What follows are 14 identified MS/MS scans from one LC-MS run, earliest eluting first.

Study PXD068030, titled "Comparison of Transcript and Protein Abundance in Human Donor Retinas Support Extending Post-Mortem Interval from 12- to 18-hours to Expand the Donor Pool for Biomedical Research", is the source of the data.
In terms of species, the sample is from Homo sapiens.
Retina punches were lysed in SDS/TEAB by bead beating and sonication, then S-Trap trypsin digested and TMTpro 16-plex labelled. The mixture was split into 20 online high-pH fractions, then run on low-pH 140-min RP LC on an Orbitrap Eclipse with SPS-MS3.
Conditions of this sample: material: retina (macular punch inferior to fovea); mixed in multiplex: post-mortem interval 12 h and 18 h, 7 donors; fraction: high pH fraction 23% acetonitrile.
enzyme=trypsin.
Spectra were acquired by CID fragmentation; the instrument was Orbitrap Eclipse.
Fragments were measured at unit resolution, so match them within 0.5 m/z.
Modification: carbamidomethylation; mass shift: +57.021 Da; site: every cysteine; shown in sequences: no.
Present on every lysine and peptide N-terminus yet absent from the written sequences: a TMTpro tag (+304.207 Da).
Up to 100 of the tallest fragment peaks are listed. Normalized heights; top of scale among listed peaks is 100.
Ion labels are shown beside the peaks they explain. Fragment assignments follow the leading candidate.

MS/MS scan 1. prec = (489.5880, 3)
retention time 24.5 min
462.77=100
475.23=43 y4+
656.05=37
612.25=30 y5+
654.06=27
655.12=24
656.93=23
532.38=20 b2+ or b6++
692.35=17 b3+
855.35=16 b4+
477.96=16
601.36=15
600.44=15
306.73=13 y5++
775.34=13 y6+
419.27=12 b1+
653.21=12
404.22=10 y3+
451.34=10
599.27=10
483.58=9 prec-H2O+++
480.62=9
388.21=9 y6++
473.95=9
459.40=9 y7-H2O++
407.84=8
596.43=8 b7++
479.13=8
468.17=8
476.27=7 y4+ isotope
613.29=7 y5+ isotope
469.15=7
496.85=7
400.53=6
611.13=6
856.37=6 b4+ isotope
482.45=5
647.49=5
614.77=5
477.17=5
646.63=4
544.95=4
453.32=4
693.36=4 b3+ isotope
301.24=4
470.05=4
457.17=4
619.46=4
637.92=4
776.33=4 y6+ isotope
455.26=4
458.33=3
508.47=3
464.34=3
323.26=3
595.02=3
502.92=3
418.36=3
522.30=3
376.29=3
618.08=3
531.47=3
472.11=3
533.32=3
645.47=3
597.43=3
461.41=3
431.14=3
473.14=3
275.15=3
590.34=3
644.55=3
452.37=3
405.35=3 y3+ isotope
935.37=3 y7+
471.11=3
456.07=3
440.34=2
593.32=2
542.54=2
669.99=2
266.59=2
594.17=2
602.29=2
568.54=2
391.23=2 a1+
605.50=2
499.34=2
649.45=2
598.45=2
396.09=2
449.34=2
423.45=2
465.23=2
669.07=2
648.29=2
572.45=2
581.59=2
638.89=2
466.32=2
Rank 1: NLCYHAQTR (99%)
Mass error: +0.1 ppm; Intensity explained: 32%

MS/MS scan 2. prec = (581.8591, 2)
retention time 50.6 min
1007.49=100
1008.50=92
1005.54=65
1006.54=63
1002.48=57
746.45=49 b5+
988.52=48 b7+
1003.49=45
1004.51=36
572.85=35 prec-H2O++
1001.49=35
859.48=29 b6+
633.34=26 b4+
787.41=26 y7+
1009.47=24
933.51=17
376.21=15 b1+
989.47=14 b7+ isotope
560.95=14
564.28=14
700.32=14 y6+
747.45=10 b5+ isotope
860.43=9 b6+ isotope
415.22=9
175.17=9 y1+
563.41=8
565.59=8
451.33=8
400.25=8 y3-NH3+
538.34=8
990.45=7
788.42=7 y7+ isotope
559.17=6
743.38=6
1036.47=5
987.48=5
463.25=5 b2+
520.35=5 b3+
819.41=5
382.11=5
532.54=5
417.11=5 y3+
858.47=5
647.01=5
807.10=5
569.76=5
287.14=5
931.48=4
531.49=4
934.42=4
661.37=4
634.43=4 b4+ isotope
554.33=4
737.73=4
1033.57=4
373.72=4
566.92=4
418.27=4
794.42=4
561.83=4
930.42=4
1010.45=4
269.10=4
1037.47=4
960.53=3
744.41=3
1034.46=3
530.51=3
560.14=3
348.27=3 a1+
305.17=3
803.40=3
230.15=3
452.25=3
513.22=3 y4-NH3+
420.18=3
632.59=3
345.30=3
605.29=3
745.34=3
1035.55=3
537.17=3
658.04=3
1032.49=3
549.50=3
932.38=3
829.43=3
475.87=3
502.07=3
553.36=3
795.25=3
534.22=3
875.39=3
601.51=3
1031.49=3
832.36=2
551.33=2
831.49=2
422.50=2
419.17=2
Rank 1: ASGLLLER (99%)
Mass error: -0.5 ppm; Intensity explained: 28%

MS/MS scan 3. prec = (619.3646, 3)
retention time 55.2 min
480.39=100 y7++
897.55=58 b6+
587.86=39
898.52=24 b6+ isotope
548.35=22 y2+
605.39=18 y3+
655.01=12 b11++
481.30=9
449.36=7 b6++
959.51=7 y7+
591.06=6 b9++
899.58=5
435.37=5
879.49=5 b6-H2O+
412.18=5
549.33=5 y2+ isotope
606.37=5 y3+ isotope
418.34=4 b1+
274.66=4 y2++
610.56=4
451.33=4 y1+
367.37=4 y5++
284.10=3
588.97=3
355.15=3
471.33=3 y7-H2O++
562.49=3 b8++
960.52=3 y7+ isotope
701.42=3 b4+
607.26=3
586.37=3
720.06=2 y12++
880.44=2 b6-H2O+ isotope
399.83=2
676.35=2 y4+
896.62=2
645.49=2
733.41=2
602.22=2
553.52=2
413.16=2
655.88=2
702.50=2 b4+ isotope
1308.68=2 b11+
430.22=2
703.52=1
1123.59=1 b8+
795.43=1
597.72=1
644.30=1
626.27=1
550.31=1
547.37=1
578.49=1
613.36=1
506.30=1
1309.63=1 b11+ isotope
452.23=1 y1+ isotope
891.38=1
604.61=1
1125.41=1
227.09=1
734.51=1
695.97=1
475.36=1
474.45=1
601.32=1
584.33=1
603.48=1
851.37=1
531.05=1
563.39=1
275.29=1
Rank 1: LPEGPVPEGAGPK (99%)
Mass error: +1.0 ppm; Intensity explained: 71%

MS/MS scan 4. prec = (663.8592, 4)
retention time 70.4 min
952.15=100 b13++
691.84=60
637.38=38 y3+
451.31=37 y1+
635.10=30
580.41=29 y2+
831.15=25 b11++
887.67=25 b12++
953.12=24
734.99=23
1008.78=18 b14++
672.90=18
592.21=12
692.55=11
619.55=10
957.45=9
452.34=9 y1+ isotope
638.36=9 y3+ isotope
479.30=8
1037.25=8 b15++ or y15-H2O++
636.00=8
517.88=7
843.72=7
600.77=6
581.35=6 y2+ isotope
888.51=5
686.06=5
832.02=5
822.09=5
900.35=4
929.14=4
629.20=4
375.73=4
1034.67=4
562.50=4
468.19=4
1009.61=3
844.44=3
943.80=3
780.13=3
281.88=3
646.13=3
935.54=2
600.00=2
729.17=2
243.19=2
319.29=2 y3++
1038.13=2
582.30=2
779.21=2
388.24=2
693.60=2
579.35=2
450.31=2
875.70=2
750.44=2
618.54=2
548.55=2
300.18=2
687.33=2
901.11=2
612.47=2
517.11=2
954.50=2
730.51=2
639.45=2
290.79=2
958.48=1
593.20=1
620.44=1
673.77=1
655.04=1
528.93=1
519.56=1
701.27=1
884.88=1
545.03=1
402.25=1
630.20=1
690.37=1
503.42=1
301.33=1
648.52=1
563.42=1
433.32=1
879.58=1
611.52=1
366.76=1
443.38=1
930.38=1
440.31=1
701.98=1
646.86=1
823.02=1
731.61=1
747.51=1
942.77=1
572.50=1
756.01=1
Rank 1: QEQIDNQYHSLLELGEK (99%)
Mass error: +0.9 ppm; Intensity explained: 45%

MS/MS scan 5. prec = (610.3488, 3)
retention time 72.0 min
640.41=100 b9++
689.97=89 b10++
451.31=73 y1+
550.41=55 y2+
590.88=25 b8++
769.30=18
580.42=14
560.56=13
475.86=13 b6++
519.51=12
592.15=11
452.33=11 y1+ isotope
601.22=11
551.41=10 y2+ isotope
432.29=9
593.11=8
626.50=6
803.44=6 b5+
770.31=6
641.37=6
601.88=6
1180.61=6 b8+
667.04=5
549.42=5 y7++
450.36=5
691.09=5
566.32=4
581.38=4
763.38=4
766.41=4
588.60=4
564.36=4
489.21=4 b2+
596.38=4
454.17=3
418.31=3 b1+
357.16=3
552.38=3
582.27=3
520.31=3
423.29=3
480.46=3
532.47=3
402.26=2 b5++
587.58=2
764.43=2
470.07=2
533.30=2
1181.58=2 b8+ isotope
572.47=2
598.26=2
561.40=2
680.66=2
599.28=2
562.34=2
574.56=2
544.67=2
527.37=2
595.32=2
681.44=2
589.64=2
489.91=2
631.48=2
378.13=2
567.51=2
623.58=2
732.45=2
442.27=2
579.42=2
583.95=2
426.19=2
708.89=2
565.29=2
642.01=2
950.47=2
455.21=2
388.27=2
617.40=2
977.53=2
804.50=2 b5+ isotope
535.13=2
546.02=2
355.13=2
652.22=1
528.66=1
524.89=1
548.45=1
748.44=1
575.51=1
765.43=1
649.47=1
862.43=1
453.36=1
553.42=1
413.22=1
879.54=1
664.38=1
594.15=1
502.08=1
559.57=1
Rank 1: IAQDAFDDVVK (99%)
Mass error: +1.0 ppm; Intensity explained: 59%

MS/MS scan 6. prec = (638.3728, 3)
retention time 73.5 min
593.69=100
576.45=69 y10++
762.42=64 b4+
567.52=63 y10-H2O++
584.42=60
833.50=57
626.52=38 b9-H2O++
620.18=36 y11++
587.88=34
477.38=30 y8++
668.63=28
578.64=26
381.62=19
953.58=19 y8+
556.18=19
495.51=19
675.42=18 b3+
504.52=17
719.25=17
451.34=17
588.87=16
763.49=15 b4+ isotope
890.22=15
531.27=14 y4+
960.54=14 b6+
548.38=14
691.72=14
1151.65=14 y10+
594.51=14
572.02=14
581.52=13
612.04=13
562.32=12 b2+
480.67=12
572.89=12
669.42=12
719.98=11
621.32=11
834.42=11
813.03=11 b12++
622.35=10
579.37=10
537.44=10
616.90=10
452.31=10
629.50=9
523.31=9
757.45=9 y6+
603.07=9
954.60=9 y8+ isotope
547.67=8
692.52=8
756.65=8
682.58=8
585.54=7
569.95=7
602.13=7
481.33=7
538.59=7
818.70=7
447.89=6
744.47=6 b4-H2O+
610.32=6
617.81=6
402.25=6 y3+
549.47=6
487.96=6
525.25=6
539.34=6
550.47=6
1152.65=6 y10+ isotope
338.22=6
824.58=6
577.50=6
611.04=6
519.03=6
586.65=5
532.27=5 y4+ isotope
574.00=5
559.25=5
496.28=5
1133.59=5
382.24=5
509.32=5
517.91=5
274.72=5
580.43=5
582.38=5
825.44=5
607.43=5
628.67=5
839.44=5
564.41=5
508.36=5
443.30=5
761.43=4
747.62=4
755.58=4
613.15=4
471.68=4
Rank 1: EQLSPTPVLLEINR (99%)
Mass error: +0.6 ppm; Intensity explained: 33%

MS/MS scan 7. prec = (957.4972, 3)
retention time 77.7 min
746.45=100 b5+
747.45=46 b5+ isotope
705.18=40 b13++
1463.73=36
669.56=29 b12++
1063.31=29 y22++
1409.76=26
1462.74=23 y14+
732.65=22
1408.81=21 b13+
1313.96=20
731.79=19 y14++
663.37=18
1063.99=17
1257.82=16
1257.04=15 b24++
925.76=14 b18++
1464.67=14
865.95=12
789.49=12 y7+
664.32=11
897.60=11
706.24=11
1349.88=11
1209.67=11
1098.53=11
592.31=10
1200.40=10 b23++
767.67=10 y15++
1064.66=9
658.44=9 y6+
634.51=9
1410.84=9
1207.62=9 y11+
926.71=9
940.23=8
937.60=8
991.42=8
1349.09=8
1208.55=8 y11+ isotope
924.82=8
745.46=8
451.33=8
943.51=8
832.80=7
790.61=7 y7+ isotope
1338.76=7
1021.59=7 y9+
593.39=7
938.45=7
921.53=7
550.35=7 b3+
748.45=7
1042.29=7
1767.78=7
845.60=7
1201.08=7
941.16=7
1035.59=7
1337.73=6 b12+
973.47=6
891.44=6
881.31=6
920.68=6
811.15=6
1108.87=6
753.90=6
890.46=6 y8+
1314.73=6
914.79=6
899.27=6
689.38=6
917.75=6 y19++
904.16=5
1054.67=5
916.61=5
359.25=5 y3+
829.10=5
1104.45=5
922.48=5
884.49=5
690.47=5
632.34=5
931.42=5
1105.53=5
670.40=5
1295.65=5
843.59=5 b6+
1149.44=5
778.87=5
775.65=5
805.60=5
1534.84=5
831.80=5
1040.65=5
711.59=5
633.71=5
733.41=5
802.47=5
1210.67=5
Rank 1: SGTPVPPPSAAAAPASGEMTMDALLAR (99%)
Mass error: +2.1 ppm; Intensity explained: 41%

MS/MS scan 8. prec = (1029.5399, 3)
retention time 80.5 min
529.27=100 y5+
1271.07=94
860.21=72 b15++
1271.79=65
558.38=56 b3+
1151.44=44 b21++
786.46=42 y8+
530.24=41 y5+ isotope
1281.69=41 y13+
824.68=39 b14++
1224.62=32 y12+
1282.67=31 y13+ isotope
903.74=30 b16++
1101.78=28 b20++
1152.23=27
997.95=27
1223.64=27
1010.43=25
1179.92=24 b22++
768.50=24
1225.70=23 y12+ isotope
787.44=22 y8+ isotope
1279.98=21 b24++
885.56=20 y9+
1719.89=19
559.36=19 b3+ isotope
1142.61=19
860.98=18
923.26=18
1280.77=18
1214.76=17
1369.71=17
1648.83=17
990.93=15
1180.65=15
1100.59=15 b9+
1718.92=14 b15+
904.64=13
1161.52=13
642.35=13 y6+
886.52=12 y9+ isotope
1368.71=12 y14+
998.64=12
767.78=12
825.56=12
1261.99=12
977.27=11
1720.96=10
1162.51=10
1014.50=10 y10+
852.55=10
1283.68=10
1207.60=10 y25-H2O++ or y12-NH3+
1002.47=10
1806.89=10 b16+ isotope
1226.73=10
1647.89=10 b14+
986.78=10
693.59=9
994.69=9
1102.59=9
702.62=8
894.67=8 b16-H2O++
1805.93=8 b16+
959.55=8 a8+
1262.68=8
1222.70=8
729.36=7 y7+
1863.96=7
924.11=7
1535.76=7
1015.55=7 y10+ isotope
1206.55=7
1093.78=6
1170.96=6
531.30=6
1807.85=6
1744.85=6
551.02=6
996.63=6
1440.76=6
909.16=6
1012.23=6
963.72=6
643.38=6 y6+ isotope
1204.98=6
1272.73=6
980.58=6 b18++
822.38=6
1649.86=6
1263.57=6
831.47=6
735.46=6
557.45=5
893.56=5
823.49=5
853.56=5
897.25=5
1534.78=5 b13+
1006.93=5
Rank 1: GPVPSTSGISSEMLASGPIEVGSLPAGER (90%)
Mass error: +1.7 ppm; Intensity explained: 50%

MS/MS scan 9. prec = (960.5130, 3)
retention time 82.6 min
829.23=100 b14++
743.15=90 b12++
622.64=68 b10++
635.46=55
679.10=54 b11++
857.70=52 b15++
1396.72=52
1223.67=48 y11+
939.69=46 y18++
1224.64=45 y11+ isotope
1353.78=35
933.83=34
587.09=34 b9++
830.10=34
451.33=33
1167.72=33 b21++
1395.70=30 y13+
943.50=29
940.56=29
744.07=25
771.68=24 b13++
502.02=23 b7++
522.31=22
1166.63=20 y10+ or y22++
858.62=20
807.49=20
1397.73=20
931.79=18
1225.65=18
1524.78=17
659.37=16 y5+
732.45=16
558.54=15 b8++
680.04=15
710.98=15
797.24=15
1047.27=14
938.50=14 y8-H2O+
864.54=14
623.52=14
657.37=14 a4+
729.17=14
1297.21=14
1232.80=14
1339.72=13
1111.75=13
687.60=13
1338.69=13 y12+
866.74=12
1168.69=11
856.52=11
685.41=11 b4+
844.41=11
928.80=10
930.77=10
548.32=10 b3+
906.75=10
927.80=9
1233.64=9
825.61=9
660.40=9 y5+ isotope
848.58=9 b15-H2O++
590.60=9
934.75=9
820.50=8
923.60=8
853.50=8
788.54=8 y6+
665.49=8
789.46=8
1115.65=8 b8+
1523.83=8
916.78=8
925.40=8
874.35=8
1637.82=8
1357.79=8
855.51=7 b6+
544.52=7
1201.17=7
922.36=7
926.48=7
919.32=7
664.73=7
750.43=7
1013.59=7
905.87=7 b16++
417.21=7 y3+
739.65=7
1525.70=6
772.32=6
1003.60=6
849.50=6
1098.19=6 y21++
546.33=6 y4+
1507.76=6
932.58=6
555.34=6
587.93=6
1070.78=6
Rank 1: AATHGLM[+15.9949]LGALQGDGPLPAELEELR (99%)
Mass error: -0.4 ppm; Intensity explained: 46%

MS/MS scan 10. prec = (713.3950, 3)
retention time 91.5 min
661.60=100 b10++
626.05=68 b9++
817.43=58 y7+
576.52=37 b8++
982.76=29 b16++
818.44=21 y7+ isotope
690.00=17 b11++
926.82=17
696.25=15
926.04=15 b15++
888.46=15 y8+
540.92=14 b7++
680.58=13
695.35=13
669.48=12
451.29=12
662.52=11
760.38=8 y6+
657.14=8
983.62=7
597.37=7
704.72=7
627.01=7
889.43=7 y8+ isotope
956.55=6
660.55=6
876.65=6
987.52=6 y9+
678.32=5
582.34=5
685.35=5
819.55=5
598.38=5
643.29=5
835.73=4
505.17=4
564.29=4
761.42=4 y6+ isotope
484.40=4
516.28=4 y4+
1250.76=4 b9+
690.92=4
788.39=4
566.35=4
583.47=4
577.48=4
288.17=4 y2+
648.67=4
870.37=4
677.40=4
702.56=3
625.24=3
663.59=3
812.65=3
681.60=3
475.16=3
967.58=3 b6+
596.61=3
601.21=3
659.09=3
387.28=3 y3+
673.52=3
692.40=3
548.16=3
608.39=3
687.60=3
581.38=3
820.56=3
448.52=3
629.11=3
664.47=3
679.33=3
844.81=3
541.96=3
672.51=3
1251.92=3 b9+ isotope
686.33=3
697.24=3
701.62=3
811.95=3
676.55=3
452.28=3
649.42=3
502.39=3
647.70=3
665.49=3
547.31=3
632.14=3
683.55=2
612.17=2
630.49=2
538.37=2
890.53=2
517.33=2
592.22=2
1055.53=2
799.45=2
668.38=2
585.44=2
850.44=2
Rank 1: FLSESVLAVAGDEEVIR (90%)
Mass error: +1.9 ppm; Intensity explained: 54%

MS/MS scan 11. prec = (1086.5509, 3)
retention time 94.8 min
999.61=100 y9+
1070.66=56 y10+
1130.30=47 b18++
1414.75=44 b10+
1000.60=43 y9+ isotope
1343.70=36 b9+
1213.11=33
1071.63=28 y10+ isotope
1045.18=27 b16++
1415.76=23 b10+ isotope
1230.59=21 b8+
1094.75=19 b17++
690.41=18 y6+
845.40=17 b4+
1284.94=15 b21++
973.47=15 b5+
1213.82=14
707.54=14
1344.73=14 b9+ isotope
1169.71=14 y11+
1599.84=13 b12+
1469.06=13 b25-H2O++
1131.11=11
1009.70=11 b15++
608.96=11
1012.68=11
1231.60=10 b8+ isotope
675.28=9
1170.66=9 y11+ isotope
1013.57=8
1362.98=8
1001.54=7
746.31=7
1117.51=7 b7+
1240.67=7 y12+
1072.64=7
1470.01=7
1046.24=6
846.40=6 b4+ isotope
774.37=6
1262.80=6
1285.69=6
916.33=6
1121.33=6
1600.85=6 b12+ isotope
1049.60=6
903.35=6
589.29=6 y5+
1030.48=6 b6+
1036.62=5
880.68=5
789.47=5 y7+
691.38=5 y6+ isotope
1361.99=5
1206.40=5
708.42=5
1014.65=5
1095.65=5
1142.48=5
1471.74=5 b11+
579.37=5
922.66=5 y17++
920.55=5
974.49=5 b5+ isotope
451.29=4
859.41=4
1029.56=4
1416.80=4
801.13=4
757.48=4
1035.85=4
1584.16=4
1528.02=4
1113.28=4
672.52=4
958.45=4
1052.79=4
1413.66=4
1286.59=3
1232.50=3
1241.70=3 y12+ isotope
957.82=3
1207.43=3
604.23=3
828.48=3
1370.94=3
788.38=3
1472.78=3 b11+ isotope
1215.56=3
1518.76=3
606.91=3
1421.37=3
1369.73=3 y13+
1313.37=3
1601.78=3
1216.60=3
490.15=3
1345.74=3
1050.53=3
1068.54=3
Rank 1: FDDYQGSLLAGQCEEAVAPLVTATIER (99%)
Mass error: +1.9 ppm; Intensity explained: 65%

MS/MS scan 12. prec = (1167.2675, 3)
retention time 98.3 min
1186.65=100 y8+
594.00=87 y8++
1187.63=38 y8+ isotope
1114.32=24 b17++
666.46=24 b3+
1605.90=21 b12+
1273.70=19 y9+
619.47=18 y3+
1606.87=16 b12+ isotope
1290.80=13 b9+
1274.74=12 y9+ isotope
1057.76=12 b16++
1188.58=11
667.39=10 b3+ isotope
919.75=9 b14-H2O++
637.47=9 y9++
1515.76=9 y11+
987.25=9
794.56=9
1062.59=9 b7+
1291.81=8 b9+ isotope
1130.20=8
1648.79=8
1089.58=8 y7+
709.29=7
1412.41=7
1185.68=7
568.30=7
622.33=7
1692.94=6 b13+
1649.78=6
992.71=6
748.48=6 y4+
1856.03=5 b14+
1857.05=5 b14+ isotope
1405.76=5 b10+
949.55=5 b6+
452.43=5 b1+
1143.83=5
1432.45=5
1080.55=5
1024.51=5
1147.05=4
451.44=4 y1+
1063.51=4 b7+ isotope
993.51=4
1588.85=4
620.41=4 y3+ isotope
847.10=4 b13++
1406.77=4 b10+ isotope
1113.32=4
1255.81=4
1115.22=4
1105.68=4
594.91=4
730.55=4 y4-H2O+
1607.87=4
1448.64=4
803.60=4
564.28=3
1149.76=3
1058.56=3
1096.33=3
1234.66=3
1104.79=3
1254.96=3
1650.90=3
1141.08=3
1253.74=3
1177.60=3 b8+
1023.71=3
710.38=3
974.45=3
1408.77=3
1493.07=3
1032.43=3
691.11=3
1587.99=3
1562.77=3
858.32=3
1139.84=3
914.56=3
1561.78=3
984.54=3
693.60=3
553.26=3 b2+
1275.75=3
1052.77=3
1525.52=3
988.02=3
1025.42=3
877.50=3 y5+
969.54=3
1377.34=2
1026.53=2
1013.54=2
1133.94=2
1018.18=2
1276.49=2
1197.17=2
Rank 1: FTLPGEIDIDSISYEELSPPDEEPAK (99%)
Mass error: +0.5 ppm; Intensity explained: 66%

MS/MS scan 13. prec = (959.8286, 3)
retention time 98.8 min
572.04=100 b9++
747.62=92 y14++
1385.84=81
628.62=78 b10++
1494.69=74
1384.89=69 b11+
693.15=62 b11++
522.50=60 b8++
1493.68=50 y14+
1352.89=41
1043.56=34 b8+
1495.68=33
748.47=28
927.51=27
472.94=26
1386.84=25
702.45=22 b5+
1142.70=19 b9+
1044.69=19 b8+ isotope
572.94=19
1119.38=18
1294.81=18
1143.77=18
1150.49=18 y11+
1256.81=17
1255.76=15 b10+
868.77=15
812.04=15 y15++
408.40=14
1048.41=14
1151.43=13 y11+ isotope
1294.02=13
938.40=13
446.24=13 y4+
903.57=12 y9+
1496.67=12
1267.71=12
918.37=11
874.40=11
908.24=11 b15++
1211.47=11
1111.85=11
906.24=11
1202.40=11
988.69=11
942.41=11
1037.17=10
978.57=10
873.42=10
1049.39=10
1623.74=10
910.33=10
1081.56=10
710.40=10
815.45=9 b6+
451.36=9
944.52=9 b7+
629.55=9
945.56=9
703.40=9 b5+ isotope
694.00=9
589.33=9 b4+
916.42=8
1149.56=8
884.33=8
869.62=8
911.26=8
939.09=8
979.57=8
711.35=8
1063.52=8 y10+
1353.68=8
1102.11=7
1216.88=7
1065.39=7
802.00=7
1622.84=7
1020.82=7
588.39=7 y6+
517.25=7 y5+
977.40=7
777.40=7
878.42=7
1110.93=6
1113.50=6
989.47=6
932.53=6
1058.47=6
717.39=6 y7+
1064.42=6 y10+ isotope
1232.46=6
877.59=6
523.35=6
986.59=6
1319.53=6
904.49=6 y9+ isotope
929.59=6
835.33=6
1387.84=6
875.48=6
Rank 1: AGVGLLEVVLEPDMSCGEEAATAVR (99%)
Mass error: +1.9 ppm; Intensity explained: 45%

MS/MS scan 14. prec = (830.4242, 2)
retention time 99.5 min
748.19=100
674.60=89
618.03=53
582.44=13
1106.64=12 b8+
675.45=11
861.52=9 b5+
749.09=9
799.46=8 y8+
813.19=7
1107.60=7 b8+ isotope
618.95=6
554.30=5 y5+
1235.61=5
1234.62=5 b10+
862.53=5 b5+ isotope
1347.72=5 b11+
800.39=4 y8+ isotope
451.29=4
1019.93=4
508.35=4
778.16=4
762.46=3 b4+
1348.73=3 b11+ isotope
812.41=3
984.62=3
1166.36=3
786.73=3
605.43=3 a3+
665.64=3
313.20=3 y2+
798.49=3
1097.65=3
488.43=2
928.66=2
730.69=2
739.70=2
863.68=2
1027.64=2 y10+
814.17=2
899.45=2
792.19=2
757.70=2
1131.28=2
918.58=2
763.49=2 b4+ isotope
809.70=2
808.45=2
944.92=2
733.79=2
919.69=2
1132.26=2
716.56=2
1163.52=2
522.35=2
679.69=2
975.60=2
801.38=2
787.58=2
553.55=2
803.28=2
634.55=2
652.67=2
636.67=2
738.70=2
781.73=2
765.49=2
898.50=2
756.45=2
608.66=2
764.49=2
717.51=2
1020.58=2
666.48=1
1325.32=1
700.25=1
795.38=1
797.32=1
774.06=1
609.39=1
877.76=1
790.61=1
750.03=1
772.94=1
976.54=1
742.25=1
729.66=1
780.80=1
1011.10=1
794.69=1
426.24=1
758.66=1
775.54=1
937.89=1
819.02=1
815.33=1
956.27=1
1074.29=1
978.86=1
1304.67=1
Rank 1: EQAEVGGMGALFF (90%)
Mass error: +2.4 ppm; Intensity explained: 15%